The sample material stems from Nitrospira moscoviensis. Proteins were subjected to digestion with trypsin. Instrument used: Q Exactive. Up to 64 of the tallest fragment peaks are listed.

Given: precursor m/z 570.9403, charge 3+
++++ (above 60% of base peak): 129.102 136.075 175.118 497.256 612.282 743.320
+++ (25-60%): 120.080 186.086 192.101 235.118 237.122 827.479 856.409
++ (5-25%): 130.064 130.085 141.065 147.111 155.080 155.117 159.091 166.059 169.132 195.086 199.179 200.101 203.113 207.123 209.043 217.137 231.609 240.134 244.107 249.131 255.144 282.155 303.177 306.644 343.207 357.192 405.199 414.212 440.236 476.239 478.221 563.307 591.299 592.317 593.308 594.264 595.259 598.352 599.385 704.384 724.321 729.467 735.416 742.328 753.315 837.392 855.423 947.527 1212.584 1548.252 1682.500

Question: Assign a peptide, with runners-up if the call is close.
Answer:
1) YTPHGWILMN(deam)GHQR - very strong

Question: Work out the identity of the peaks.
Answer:
m/z 136.075: imm Y
m/z 159.091: imm W
m/z 175.118: y1
m/z 195.086: int HG
m/z 207.123: int PH-CO
m/z 235.118: int PH
m/z 237.122: a2
m/z 244.107: int GW
m/z 249.131: y4++
m/z 303.177: y2
m/z 306.644: y5++
m/z 357.192: int GWI
m/z 440.236: y3
m/z 478.221: int PHGW
m/z 497.256: y4
m/z 591.299: int PHGWI
m/z 595.259: y5-NH3
m/z 612.282: y5
m/z 704.384: int PHGWIL
m/z 724.321: b6-H2O
m/z 742.328: b6
m/z 743.320: y6
m/z 837.392: b7-H2O
m/z 855.423: b7
m/z 856.409: y7
m/z 1212.584: y10